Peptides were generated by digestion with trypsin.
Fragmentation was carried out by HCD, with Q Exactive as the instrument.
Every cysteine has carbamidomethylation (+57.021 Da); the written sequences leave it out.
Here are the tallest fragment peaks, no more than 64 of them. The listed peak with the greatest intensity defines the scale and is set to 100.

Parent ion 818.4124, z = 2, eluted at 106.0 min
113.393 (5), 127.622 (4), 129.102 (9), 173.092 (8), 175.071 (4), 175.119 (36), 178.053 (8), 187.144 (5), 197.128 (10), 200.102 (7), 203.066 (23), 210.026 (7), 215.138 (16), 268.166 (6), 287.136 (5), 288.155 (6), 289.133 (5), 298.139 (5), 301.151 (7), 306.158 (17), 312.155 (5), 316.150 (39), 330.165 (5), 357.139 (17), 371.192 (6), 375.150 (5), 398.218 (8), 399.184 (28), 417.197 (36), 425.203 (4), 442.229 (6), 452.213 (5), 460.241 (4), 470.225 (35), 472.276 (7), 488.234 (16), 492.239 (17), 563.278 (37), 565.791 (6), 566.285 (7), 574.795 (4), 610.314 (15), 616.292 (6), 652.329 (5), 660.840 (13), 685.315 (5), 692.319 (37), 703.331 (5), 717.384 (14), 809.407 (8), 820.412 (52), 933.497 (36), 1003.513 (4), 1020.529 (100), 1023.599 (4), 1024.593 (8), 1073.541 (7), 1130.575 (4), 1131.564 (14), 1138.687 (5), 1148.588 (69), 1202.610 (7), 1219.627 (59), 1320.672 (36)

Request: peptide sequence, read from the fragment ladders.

Since the precursor at m/z 818.4124 has charge 2+, its neutral mass is 1634.810 Da.

Starting from water plus a proton (19.018), the y series reads from the C-terminus:
y1 175.119: +156.101 = R
y2 306.158: +131.039 = M
y3 492.239: +186.081 = W
y4 563.278: +71.039 = A
y5 692.319: +129.041 = E
y6 820.412: +128.093 = K
y7 933.497: +113.085 = L/I
y8 1020.529: +87.032 = S
y9 1148.588: +128.059 = Q
y10 1219.627: +71.039 = A
y11 1320.672: +101.045 = T
Gap from the last y ion to MH+: 315.15 = a gap that this step does not resolve

b ions: N-terminus first, starting mass one proton (1.007):
b2 203.066: +202.059 = a gap consistent with A + M, or D + S
b3 316.150: +113.084 = L/I
b4 417.197: +101.047 = T
b5 488.234: +71.037 = A
b6 616.292: +128.058 = Q
b7 703.331: +87.039 = S
b? 1073.541: +370.210 = a gap that this step does not resolve

Sequence with mass gaps: [gap 202.059]LTAQSLKEAWMR. L stands for leucine or isoleucine, which have the same mass.

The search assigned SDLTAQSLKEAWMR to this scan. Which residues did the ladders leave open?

Gap 202.059 -> SD (202.059)
Peptide mass: 1634.809 Da (calculated).

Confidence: near certain
Annotated peaks: y8 1020.529, y9 1148.588, y10 1219.627, y6 820.412, b3 316.150, y4 563.278, y5 692.319, y1 175.119, y11 1320.672, y7 933.497, b4 417.197, b5-18 470.225, b4-18 399.184, b2 203.066, y3 492.239, y2 306.158, int(LT) 215.138, b5 488.234, y10^2 610.314, y9-17 1131.564, y12^2 717.384, y11^2 660.840, int(LT-18) 197.128, parent-18^2 809.407, int(TA) 173.092, int(TAQ) 301.151, y10-17 1202.610, int(AQ) 200.102, b10 1073.541, y9-17^2 566.285, y9-18^2 565.791, b6 616.292, a3 288.155, b3-18 298.139, int(DLT) 330.165, y11-17^2 652.329, int(DLT-18) 312.155, b7 703.331, int(LT-28) 187.144, int(AQS) 287.136, y2-17 289.133, b7-18 685.315, a5 460.241, y8-17 1003.513, a2 175.071, y9-18 1130.575, y9^2 574.795